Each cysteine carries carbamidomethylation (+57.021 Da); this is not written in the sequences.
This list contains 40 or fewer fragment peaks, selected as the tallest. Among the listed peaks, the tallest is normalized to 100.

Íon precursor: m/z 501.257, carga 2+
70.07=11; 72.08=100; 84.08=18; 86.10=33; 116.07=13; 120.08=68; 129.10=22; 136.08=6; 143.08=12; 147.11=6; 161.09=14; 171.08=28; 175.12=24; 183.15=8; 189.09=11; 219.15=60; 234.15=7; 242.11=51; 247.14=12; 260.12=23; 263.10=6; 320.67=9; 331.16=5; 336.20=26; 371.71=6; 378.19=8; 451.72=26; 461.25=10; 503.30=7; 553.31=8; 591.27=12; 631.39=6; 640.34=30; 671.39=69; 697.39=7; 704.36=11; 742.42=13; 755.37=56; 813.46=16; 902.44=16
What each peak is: 72.08 -> immonium V | 84.08 -> immonium K-NH3 | 120.08 -> immonium F | 136.08 -> immonium Y | 175.12 -> y1 | 219.15 -> a2 | 247.14 -> b2 | 263.10 -> internal FD | 320.67 -> y5++ | 378.19 -> y6++ | 451.72 -> y7++ | 553.31 -> y4 | 640.34 -> y5 | 755.37 -> y6 | 902.44 -> y7
Peptide: VFDSSYKR 99%
Molecular formula: C45H68N12O14; Backbone bonds with an ion: 5 of 7; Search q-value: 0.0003; From protein: Peptidyl-prolyl cis-trans isomerase (PBR_0549, D8DZT4); Organism: Segatella baroniae

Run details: The material is from Segatella baroniae B14. Conditions of this sample: strain: B14; material: cells; medium: M2-B. Digested with trypsin. Fragment spectra were generated by HCD and measured on Q Exactive HF.